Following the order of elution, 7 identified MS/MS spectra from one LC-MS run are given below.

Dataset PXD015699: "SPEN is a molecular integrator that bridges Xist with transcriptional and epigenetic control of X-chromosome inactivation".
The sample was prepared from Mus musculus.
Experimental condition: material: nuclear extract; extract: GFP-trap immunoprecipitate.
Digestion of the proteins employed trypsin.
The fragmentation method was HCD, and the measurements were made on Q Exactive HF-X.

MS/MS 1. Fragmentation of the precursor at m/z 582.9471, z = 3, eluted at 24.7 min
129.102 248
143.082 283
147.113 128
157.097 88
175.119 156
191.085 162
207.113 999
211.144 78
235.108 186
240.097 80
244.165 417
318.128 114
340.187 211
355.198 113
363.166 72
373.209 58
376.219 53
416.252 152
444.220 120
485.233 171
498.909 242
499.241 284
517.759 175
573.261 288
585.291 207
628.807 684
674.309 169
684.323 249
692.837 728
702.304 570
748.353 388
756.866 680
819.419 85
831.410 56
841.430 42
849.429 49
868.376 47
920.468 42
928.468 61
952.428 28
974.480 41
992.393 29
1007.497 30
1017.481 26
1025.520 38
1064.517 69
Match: SFQQSSLGRDSQGHGR
Conf.: probable, 90%
Competing matches: -
Fragment annotation: 175.119 = y1 | 207.113 = a2 | 235.108 = b2 | 363.166 = b3 | 485.233 = y9²⁺ | 585.291 = y11²⁺ | 628.807 = y12²⁺ | 684.323 = y13-NH3²⁺ | 692.837 = y13²⁺ | 748.353 = y14-NH3²⁺ | 756.866 = y14²⁺ | 952.428 = y9-NH3

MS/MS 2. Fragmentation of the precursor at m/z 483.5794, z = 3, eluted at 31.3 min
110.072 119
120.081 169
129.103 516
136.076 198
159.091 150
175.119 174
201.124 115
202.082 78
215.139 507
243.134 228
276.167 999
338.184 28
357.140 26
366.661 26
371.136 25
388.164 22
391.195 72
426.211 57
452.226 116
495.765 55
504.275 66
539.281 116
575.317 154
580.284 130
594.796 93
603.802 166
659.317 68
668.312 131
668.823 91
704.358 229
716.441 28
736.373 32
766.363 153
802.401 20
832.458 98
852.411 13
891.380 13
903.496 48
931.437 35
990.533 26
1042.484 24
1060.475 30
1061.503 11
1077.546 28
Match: LEESSAKEALDTR
Conf.: confident, 99%
Competing matches: -
Fragment annotation: 175.119 = y1 | 215.139 = a2 | 243.134 = b2 | 276.167 = y2 | 391.195 = y3 | 495.765 = y9²⁺ | 504.275 = y4 | 539.281 = y10²⁺ | 575.317 = y5 | 594.796 = y11-H2O²⁺ | 603.802 = y11²⁺ | 659.317 = y12-H2O²⁺ | 704.358 = y6 | 832.458 = y7 | 903.496 = y8 | 990.533 = y9 | 1077.546 = y10
Probable co-eluting peptide: SNWQNYR, charge 2, m/z 484.22; its peaks: 202.082 = b2 | 338.184 = y2 | 388.164 = b3 | 452.226 = y3 | 580.284 = y4 | 766.363 = y5

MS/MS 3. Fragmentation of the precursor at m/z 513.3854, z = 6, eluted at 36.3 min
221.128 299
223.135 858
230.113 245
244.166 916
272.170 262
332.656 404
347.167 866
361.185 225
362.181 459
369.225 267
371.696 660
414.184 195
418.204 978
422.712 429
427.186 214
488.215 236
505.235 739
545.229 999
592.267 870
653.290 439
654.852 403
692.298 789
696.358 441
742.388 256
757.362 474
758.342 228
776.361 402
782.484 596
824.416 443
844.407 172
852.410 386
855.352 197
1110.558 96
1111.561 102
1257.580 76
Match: GSREDFYYDDRNHDGWSHDYDNRR
Conf.: probable, 90%
Competing matches: -
Fragment annotation: 223.135 = y3²⁺ | 362.181 = y5²⁺ | 488.215 = y7²⁺ | 545.229 = b5 | 653.290 = y10²⁺ | 692.298 = b6 | 855.352 = b7

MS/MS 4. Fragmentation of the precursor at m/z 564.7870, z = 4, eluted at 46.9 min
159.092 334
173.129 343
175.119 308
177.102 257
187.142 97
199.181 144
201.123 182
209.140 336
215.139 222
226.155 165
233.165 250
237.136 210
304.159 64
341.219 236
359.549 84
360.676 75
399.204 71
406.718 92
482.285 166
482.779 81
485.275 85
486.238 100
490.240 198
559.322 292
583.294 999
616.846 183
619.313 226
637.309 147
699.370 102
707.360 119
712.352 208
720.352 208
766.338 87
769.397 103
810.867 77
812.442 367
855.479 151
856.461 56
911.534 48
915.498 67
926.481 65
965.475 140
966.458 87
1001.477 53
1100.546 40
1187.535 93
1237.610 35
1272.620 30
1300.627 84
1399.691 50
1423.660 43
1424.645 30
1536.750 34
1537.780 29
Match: HVGDDTTRLEIWIHPSHSR
Conf.: probable, 90%
Competing matches: -
Fragment annotation: 159.092 = imm. W | 175.119 = y1 | 209.140 = a2 | 237.136 = b2 | 360.676 = y6²⁺ | 399.204 = y3 | 486.238 = y4 | 583.294 = y5 | 619.313 = b11²⁺ | 712.352 = b12²⁺ | 720.352 = y6 | 1237.610 = b11 | 1536.750 = b13

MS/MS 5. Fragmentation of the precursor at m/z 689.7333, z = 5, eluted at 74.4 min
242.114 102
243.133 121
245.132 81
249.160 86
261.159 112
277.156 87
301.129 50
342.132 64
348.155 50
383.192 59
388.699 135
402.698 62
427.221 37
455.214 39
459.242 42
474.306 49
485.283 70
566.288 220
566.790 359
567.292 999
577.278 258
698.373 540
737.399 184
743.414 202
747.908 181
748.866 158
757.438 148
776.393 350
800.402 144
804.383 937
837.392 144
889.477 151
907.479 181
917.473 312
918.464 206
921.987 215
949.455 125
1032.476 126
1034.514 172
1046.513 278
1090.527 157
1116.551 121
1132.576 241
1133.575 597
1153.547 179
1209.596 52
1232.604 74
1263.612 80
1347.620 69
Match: SERSSSGLLEWDSKSDALETLGFLNHYQM[Oxidation]K
Conf.: probable, 90%
Competing matches: -
Fragment annotation: 402.698 = b8²⁺ | 459.242 = b9²⁺ | 577.278 = y9²⁺ | 748.866 = y12²⁺ | 776.393 = a8 | 804.383 = b8 | 889.477 = a9 | 917.473 = b9 | 949.455 = y7 | 1046.513 = b10 | 1153.547 = y9 | 1232.604 = b11 | 1347.620 = b12

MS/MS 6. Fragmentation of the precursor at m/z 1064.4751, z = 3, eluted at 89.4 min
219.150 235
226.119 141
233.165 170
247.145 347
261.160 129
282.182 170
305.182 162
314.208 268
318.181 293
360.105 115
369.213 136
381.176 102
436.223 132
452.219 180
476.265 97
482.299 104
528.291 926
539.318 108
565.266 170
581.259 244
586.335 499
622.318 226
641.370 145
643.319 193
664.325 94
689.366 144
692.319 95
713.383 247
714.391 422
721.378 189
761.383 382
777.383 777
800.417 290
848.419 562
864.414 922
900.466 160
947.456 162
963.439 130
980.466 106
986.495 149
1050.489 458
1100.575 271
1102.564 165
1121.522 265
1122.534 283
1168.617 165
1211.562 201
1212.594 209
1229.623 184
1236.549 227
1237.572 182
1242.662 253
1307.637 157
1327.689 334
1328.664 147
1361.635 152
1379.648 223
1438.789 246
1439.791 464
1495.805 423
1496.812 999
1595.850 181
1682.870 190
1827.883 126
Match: VFAWGMGTNYQLGTGQDEDAWSPVEM[Oxidation]TGK
Conf.: probable, 90%
Competing matches: -
Fragment annotation: 219.150 = a2 | 247.145 = b2 | 305.182 = y3 | 318.181 = b3 | 360.105 = internal DED | 452.219 = y4 | 581.259 = y5 | 664.325 = a6 | 692.319 = b6 | 713.383 = y7-CH4SO | 777.383 = y7 | 800.417 = y8-CH4SO | 864.414 = y8 | 986.495 = y9-CH4SO | 1050.489 = y9 | 1121.522 = y10 | 1122.534 = y10 13C | 1236.549 = y11

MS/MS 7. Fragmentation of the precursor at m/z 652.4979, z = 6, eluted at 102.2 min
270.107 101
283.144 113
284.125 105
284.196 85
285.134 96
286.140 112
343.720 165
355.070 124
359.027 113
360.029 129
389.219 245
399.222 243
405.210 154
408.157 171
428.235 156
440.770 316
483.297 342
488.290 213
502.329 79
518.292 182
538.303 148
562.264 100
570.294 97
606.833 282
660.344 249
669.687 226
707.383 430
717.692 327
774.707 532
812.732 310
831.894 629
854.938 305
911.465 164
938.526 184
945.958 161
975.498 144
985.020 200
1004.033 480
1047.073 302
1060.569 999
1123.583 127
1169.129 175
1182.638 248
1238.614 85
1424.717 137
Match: MEFLGDSIMQLVATEYLFIHFPDHHEGHLTLLR
Conf.: probable, 90%
Competing matches: -
Fragment annotation: 408.157 = b3 | 502.329 = y4 | 538.303 = y9²⁺ | 570.294 = y14³⁺ | 606.833 = y10²⁺ | 854.938 = y14²⁺ | 911.465 = y15²⁺ | 938.526 = y8 | 985.020 = y16²⁺ | 1424.717 = y12